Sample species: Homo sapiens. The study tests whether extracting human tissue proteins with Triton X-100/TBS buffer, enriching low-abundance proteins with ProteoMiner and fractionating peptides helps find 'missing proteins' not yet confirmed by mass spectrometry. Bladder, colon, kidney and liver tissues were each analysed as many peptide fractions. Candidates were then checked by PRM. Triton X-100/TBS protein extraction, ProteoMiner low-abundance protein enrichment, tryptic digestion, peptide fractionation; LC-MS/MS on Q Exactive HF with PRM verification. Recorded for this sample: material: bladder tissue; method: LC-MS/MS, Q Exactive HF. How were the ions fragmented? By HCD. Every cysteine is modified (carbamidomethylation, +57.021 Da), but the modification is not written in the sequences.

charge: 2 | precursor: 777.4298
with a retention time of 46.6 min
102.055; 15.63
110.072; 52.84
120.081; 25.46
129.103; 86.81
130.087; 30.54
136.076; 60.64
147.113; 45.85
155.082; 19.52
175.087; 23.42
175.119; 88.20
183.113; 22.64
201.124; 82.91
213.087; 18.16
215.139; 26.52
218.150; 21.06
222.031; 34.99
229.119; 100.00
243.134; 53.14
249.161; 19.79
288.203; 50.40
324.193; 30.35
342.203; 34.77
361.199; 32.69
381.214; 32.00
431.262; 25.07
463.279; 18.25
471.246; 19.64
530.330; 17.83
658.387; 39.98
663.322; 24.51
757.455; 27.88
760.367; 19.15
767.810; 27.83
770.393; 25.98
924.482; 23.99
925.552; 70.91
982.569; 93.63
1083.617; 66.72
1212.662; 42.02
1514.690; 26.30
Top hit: EVIETGPAVQVNAVK (98%)
Modified residues: none | Chemical formula: C68H116N18O23 | Calculated monoisotopic mass: 1552.8461 Da | Error: -0.7 ppm | Backbone bonds with an ion: 10 of 14 | From protein: Intermembrane lipid transfer protein VPS13D (VPS13D, Q5THJ4) | Species: Homo sapiens | Neutral mass: 1552.845 Da | Order taken from the database: E1-V2, P7-A8, N12-V14
Peak annotations: 102.06 a1, 129.10 y1-H2O, 130.09 y1-NH3, 147.11 y1, 155.08 GP internal, 201.12 a2, 215.14 IE-CO internal, 229.12 b2, 243.13 IE internal, 324.19 b3-H2O, 342.20 b3, 431.26 y4, 463.28 y9^2, 471.25 b4, 530.33 y5, 658.39 y6, 757.46 y7, 925.55 y9, 982.57 y10, 1083.62 y11, 1212.66 y12